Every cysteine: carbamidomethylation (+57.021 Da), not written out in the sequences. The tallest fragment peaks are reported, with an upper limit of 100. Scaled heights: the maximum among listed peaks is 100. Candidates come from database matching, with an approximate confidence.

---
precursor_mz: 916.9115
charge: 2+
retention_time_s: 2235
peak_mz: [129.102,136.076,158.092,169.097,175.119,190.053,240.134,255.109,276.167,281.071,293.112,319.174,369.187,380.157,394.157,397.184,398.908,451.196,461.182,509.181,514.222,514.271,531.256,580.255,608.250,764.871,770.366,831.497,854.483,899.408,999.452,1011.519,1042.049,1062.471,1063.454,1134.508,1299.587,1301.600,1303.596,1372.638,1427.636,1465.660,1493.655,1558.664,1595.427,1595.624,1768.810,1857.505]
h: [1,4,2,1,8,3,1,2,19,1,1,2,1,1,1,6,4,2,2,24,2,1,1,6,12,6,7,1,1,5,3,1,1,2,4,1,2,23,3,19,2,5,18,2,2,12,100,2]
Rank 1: [+42.0106]-M[+15.9949]DRAPAAYETTYETR
Reliability: 99%
Elemental formula: C77H117N21O29S | Calculated monoisotopic mass: 1831.8047 Da | Mass error: +2.1 ppm | Intensity explained: 40% | Bond coverage: 9 of 14 | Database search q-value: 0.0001 | Source protein: Putative marvel-containing potential lipid raft-associated protein (G4VKT0) | Location: 1-15 | Protein's organism: Schistosoma mansoni | Neutral mass: 1831.808 Da
Peaks accounted for: 136.076 (imm. Y); 158.092 (y1-NH3); 175.119 (y1); 190.053 (b1); 240.134 (int. APA); 276.167 (y2); 394.157 (int. YET); 397.184 (b3-CH4SO); 461.182 (b3); 764.871 (y13(2+)); 770.366 (y6); 899.408 (y7); 999.452 (b9-CH4SO); 1062.471 (y8); 1063.454 (b9); 1301.600 (y11); 1372.638 (y12); 1493.655 (b13-CH4SO)

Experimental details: Species sampled: Schistosoma mansoni. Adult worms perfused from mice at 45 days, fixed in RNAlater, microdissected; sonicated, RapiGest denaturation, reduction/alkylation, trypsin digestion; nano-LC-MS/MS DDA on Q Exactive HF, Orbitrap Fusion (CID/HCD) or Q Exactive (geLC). The sample: material: esophageal fragment; time: adult, 45 days after mouse infection. Digested with trypsin.